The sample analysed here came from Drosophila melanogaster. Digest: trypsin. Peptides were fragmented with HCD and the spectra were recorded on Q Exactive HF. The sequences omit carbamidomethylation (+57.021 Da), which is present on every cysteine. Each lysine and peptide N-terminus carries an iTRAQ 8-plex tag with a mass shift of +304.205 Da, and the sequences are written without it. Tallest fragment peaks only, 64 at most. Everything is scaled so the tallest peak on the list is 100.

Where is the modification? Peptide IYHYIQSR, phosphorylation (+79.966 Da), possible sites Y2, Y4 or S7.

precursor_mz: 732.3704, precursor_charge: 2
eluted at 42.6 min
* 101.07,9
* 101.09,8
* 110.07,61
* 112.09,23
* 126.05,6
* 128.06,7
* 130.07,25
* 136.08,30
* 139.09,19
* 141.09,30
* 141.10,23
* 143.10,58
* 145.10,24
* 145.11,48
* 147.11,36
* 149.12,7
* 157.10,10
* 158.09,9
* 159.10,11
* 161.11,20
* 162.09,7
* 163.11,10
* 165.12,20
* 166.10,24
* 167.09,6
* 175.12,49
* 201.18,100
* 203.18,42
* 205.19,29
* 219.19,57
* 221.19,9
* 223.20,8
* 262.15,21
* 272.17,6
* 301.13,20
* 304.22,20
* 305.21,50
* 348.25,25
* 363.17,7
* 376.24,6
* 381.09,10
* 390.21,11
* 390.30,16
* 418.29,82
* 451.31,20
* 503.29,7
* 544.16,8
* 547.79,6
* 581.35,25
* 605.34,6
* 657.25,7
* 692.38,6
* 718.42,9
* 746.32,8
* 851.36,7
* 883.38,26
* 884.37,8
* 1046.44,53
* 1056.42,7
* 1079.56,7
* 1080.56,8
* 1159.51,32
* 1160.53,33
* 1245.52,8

Checked against b2 at 581.35, b3 at 718.42 and y6 at 883.38: Y4 fits, no fit for Y2. On the basis of y2 at 262.15, y3 at 390.21 and y4 at 503.29, the site that fits is Y4, not S7. The site of modification is Y4; the peptide is IYHY[Phospho]IQSR.

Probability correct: 99%
Annotated peaks: 101.07: imm. Q | 110.07: imm. H | 112.09: imm. R-NH3 | 136.08: imm. Y | 158.09: y1-NH3 | 175.12: y1 | 262.15: y2 | 390.21: y3 | 390.30: a1 | 418.29: b1 | 503.29: y4 | 544.16: internal-YHY[Phospho] | 581.35: b2 | 718.42: b3 | 746.32: y5 | 883.38: y6 | 1046.44: y7